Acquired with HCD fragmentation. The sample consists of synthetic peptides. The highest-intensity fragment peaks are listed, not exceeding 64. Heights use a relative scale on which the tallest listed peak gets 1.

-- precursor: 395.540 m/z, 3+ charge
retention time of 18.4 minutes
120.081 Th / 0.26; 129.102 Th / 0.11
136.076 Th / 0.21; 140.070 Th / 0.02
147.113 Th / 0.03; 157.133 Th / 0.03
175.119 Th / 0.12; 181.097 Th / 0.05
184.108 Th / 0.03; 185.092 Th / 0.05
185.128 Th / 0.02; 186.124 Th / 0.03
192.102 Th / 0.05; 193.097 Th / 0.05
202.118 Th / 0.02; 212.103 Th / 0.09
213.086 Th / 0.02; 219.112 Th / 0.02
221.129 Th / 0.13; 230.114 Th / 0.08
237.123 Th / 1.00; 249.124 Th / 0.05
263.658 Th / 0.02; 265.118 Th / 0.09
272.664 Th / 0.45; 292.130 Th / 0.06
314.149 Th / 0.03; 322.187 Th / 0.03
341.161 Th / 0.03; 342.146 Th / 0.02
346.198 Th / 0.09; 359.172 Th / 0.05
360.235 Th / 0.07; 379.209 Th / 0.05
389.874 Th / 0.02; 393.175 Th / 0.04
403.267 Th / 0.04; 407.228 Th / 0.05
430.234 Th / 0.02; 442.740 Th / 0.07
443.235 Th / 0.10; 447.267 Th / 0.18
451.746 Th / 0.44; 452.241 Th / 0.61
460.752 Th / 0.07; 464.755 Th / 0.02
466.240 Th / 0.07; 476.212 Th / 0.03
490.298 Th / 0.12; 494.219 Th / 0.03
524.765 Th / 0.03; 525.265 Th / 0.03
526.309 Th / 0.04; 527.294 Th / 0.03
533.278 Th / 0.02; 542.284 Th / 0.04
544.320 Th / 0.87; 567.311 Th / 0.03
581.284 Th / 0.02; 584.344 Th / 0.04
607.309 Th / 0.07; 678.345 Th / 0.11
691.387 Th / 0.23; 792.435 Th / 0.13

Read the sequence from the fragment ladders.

The 3+ precursor ion, m/z 395.540, has neutral mass 1183.598 Da.

y series, read from the C-terminus, beginning at water plus a proton (19.018):
y1 175.119: +156.101 = R
y3 360.235: +185.116 = a gap that may be G + K (this step gives no order)
y4 447.267: +87.032 = S
y5 544.320: +97.053 = P
y6 691.387: +147.067 = F
y7 792.435: +101.048 = T
MH+ exceeds the last y ion by 392.17, corresponding to a gap, left open

We read the b series from the N-terminus, starting from a proton (1.007):
b2 265.118: +264.111 = a gap that may be T + Y (this step gives no order)
b3 393.175: +128.057 = Q
b4 494.219: +101.044 = T

These singly charged ions give only part of the sequence: (264.111 Da)QTFPS(185.116 Da)R.

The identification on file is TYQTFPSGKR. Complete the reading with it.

264.111 Da is TY, whose residues add up to 264.111.
185.116 Da is GK, whose residues add up to 185.116.
Whole peptide: calculated 1183.599 Da, measured 1183.598.

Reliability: 99%
What each peak is: 120.081 = imm F, 136.076 = imm Y, 175.119 = y1+, 185.092 = int(PS), 186.124 = int(GK), 202.118 = int(QT-CO), 212.103 = int(QT-H2O), 221.129 = int(TF-CO), 230.114 = int(QT), 237.123 = a2+, 249.124 = int(TF), 263.658 = y5-H2O++, 265.118 = b2+, 272.664 = y5++, 292.130 = int(YQ), 346.198 = y6++, 360.235 = y3+, 393.175 = b3+, 447.267 = y4+, 451.746 = y8-H2O++, 452.241 = y8-NH3++, 460.752 = y8++, 476.212 = b4-H2O+, 494.219 = b4+, 526.309 = y5-H2O+, 527.294 = y5-NH3+, 533.278 = y9-H2O++, 542.284 = y9++, 544.320 = y5+, 691.387 = y6+, 792.435 = y7+